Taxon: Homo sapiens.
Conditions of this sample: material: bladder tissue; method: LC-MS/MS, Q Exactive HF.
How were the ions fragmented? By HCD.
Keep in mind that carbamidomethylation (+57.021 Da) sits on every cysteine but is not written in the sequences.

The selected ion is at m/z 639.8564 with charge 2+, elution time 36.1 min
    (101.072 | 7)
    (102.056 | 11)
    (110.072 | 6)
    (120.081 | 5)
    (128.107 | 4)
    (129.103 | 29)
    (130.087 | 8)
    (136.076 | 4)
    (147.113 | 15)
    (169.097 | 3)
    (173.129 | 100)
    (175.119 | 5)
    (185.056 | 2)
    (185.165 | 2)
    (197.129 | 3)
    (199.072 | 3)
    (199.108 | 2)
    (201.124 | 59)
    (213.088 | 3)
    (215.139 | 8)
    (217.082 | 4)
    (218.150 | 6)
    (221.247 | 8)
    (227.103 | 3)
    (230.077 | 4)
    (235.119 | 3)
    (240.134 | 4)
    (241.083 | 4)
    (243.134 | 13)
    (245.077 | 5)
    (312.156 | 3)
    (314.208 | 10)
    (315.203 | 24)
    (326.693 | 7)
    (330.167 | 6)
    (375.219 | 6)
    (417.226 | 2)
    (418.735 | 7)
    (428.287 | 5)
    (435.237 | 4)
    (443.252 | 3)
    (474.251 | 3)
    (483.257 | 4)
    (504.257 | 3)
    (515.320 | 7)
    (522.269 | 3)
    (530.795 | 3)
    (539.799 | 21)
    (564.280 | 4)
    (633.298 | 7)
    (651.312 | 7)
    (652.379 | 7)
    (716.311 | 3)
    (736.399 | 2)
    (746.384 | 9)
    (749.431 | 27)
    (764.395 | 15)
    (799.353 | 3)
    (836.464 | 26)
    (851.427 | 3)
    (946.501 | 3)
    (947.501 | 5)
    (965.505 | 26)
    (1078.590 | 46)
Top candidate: TVLESPHSLPAK 99%
Chemical formula: C57H95N15O18 | Mass error: +0.2 ppm | Source protein: E3 ubiquitin-protein ligase HUWE1 (HUWE1, Q7Z6Z7) | Species: Homo sapiens | Precursor neutral mass: 1277.698 Da | Residues the ladder does not order: T1-V2
Explained peaks: y(1) +K (147.113) | y(2) +A (218.150) | y(3) +P (315.203) | y(4) +L (428.287) | y(5) +S (515.320) | y(6) +H (652.379) | y(6)^2 (326.693) | y(7) +P (749.431) | y(7)^2 (375.219) | y(8) +S (836.464) | y(8)^2 (418.735) | y(9) +E (965.505) | y(9)^2 (483.257) | y(10) +L (1078.590) | y(10)^2 (539.799) | b(2) +TV (201.124) | b(3) +L (314.208) | b(4) +E (443.252) | b(7) +SPH (764.395) | b(8) +S (851.427) | y(1)-H2O (129.103) | y(1)-NH3 (130.087) | y(9)-H2O (947.501) | y(9)-H2O^2 (474.251) | y(10)-H2O^2 (530.795) | b(7)-H2O (746.384) | b(9)-H2O (946.501) | a(2) (173.129) | a(7) (736.399) | internal PA (169.097) | internal ES-H2O (199.072) | internal LE-CO (215.139) | internal ES (217.082) | internal PH (235.119) | internal LE (243.134) | internal LES-H2O (312.156) | internal LES (330.167) | internal PHSL (435.237) | immonium E (102.056) | immonium H (110.072)